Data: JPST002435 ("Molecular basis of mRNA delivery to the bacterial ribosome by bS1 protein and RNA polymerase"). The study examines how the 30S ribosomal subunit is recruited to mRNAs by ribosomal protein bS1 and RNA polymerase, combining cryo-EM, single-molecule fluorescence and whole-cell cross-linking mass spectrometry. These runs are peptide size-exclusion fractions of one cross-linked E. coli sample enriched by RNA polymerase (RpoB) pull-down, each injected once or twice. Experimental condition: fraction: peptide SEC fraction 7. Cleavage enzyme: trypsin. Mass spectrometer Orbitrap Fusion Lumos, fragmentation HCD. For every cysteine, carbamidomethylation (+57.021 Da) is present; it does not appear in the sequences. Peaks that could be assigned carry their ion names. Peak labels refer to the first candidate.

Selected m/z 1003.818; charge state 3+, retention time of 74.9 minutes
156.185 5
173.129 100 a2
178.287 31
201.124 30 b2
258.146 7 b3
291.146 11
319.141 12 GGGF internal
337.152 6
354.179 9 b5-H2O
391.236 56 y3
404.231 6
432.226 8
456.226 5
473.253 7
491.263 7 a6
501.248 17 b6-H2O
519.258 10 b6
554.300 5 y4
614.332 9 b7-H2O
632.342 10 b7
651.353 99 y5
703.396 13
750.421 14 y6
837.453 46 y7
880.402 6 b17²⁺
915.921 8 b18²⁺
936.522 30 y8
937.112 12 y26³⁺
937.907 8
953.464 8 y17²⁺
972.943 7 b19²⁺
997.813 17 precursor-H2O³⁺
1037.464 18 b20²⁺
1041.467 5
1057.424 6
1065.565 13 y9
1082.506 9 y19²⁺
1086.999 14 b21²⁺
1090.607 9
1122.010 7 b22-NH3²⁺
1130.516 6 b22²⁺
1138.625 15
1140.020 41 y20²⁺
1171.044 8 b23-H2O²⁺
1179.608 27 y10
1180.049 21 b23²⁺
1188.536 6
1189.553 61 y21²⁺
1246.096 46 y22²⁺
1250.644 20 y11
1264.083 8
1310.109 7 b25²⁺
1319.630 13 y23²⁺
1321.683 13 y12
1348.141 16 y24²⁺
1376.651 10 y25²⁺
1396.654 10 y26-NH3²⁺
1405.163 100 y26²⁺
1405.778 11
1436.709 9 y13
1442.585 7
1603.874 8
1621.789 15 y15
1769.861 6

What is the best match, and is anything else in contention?
SIGGGFIVDEEHFGQDAANEVSVPYPFK
Confidence in the match: 0.99